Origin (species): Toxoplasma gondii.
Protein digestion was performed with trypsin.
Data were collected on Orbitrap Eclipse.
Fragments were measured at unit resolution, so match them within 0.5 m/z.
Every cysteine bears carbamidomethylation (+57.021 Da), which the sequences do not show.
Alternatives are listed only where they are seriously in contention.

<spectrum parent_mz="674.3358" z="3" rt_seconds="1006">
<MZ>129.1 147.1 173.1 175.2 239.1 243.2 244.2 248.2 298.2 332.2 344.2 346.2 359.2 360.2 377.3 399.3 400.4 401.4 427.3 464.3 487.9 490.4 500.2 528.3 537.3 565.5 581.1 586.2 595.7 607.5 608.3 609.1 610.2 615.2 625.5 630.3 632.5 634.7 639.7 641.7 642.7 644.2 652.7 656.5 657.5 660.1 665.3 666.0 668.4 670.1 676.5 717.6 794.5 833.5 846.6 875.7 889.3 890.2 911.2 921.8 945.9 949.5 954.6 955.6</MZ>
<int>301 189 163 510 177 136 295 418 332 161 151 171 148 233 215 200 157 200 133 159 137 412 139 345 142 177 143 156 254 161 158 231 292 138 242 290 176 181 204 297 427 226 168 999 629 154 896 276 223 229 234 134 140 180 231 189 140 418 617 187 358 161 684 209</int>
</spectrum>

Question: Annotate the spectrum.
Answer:
y1 147.1
y2 244.2
y6 717.6
y6 2+ 359.2
y7 846.6
y10 2+ 565.5
y16 2+ 911.2
y17 2+ 954.6
b9 949.5
b12 2+ 652.7
b16 2+ 889.3
y1-H2O 129.1
a2 173.1
precursor-H2O 3+ 668.4

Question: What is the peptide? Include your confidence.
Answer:
- LSSSRPYTGPEETSREPK (prob. 0.99)

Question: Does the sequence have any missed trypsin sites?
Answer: 1 left uncut: after R15.

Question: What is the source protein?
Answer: C3H1-type domain-containing protein (TGME49_247450, A0A125YQ84), residues 871 to 888.

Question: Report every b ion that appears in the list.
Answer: b9, b12 and b16.

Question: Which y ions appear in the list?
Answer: y1, y2, y6, y7, y10, y16 and y17.